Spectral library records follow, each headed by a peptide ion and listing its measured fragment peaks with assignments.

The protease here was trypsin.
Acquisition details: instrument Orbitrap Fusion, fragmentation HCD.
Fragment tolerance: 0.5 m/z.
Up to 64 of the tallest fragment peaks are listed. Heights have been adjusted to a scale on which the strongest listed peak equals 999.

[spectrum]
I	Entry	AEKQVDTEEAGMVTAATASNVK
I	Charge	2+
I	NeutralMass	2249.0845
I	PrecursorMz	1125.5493
mass,intensity,ion
129.13,275,y1-H2O
143.21,91,
175.11,103,
286.22,142,
329.24,61,b3
341.26,87,
342.21,61,
439.16,80,b4-H2O
457.18,133,b4
499.32,64,
518.19,75,y5
538.24,66,b5-H2O
556.47,98,b5
629.61,110,
671.38,103,b6
678.30,75,
686.76,76,
690.30,141,y7
693.52,85,
738.50,91,
739.57,115,
754.64,106,
772.10,999,b7
772.95,433,b7+i
787.43,103,
837.34,81,
853.37,68,
862.37,115,y9
883.39,88,b8-H2O
886.46,151,
887.38,99,
901.49,131,b8
902.51,257,b18^2
903.63,130,
976.60,160,
982.51,159,
983.41,105,
1041.45,411,
1062.60,268,
1071.12,695,
1072.16,246,
1082.53,368,
1083.60,271,
1116.36,127,precursor-H2O^2
1117.16,246,
1153.73,183,
1204.42,69,
1220.54,117,y13
1233.67,85,
1234.53,202,
1235.58,90,
1257.56,94,
1349.71,103,y14
1423.71,94,
1542.76,283,b15-H2O
1543.80,197,b15-H2O+i
1544.80,137,
1570.69,250,
1571.69,204,
1572.61,61,
1694.71,112,y17
1829.90,77,
1830.93,99,
1831.92,161,
Posterior probability: 0.98